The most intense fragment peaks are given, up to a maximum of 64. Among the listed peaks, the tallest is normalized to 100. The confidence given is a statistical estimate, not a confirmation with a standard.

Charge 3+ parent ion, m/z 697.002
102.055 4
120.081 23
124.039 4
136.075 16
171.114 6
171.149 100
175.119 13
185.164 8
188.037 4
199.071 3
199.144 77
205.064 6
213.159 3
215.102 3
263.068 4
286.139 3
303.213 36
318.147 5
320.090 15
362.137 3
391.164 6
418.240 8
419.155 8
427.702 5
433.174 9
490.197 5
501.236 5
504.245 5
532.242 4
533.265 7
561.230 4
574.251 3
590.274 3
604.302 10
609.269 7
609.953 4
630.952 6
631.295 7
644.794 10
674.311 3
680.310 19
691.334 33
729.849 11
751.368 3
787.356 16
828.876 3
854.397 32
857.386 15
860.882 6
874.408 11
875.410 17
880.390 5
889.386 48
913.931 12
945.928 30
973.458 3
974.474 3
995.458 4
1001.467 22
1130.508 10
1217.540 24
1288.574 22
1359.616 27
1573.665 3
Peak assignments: 175.119 -> y1+; 303.213 -> y2+; 418.240 -> y3+; 533.265 -> y4+; 604.302 -> y5+; 691.334 -> y6+; 854.397 -> y7+; 427.702 -> y7++; 1001.467 -> y8+; 501.236 -> y8++; 1130.508 -> y9+; 1217.540 -> y10+; 609.269 -> y10++; 1288.574 -> y11+; 644.794 -> y11++; 1359.616 -> y12+; 680.310 -> y12++; 729.849 -> y13++; 787.356 -> y14++; 860.882 -> y15++; 889.386 -> y16++; 945.928 -> y17++; 630.952 -> y17+++; 995.458 -> y18++; 199.144 -> b2+; 674.311 -> y6-NH3+; 828.876 -> y15-CH4SO++; 857.386 -> y16-CH4SO++; 913.931 -> y17-CH4SO++; 171.149 -> a2+; 171.114 -> int IG; 185.164 -> int VI-CO; 205.064 -> int GM(ox); 213.159 -> int VI; 215.102 -> int DV; 263.068 -> int M(ox)D; 286.139 -> int DVA; 318.147 -> int IGM(ox); 320.090 -> int GM(ox)D; 362.137 -> int M(ox)DV; 419.155 -> int GM(ox)DV; 433.174 -> int IGM(ox)D; 102.055 -> E immonium; 120.081 -> F immonium; 136.075 -> Y immonium
Potential peptides:
1) VVIGM(ox)DVAASEFYSADDKR	almost certain
Calculated monoisotopic mass: 2087.9834 Da
Organism: Marchantia polymorpha
Measured neutral mass: 2087.984 Da

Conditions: Material from Marchantia polymorpha was analysed. Recorded for this sample: run type: fraction series; material: thallus with rhizoids; pooled conditions: Tak-1, Tak-2, Mpfer-1, Mpmri-1; extract: strong cation exchange fractionation; fraction: SCX fraction 6. Proteins were subjected to digestion with trypsin. Recorded with HCD fragmentation (instrument: Q Exactive Plus).